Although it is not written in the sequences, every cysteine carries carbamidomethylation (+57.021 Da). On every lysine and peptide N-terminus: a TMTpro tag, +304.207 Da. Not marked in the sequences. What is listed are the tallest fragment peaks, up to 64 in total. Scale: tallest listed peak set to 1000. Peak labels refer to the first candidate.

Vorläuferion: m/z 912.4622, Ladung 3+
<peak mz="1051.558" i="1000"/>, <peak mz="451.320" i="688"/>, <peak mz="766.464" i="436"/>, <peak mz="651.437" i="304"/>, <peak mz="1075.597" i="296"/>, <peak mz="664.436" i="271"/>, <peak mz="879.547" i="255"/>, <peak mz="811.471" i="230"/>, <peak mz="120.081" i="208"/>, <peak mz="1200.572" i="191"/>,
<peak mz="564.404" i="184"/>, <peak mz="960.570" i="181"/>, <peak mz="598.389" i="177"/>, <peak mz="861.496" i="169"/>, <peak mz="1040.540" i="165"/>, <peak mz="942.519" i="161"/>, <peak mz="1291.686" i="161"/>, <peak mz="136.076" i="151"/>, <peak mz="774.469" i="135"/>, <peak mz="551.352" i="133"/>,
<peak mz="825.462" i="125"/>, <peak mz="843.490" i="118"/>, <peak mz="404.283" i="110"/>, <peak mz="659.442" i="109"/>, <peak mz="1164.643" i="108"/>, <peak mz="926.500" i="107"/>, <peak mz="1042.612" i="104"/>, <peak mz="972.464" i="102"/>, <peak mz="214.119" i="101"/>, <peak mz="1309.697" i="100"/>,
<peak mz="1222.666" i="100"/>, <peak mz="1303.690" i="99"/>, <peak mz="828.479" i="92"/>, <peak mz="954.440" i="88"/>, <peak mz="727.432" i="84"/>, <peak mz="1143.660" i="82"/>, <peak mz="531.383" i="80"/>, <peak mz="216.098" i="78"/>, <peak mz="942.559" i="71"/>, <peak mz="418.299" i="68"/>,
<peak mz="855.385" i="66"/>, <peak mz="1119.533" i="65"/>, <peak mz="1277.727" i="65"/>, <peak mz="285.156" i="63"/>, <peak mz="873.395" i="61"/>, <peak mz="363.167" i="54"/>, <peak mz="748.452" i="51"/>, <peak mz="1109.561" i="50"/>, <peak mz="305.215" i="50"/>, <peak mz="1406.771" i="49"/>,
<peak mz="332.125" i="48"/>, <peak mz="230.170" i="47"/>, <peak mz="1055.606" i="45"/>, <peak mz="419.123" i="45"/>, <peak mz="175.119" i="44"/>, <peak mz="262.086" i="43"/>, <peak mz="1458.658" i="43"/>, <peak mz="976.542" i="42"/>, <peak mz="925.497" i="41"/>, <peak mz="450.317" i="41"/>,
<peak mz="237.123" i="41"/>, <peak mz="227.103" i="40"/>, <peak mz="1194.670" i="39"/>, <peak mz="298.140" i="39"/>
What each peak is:
m/z 120.081: F immonium
m/z 136.076: Y immonium
m/z 175.119: y1
m/z 305.215: cleaved tag
m/z 404.283: b1
m/z 419.123: internal CEE
m/z 551.352: b2
m/z 664.436: b3
m/z 811.471: b4
m/z 825.462: y6
m/z 926.500: b5
m/z 954.440: y15-NH3(2+)
m/z 976.542: b6-CH4SO
m/z 1040.540: b6
m/z 1051.558: y8
m/z 1164.643: y9
m/z 1200.572: b7
m/z 1277.727: y10
m/z 1406.771: y11
m/z 1458.658: b9
Matches:
* VFIM(ox)DNCEELIPEYLNFIR - 99%
PTMs: oxidation on M4 | Calculated monoisotopic mass: 2734.3671 Da | Bonds covered: 13 of 18 | Order taken from the database: P12-E13, Y14-I18

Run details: Sample organism: Rattus norvegicus. Experimental condition: material: hippocampus; time: young adult (8 weeks old at start); tmt mix: ethanol gavage and water gavage rats; fraction: 4. Protease: trypsin. Run on Q Exactive HF.